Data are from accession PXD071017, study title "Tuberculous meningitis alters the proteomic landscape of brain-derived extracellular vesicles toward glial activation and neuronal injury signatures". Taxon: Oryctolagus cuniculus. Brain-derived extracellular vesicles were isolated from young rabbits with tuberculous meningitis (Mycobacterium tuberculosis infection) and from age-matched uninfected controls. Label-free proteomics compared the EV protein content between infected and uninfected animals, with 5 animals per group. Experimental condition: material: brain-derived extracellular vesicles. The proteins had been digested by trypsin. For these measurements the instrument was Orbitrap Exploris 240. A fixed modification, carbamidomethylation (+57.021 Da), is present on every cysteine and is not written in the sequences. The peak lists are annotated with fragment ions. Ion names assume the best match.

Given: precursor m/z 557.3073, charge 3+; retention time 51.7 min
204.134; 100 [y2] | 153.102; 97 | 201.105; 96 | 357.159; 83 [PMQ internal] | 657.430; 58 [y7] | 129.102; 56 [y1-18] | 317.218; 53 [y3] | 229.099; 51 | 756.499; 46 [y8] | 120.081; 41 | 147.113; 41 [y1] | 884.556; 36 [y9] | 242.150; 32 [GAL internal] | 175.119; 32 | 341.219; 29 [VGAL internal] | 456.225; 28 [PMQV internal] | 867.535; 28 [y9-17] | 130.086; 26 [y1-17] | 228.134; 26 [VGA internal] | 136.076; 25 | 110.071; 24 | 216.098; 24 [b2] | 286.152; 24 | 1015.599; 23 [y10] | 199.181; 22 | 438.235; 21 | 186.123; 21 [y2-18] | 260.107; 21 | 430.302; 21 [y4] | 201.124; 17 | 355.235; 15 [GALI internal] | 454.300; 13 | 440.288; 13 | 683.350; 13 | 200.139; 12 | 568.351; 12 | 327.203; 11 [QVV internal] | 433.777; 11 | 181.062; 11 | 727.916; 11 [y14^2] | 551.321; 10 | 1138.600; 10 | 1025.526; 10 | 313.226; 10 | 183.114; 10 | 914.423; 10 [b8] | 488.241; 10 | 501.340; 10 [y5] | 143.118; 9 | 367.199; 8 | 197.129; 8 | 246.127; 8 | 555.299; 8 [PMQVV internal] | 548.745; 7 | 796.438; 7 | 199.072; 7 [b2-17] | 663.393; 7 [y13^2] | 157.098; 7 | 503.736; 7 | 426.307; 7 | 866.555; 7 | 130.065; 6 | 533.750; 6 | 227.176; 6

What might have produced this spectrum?
1. SQEGRPMQVVGALIGK 0.99

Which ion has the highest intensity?
m/z 204.134, ion y2, the last 2 residues (GK), charge 1+.

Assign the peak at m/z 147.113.
m/z 147.113 is due to y1, that is, the last residue (K), charge 1+.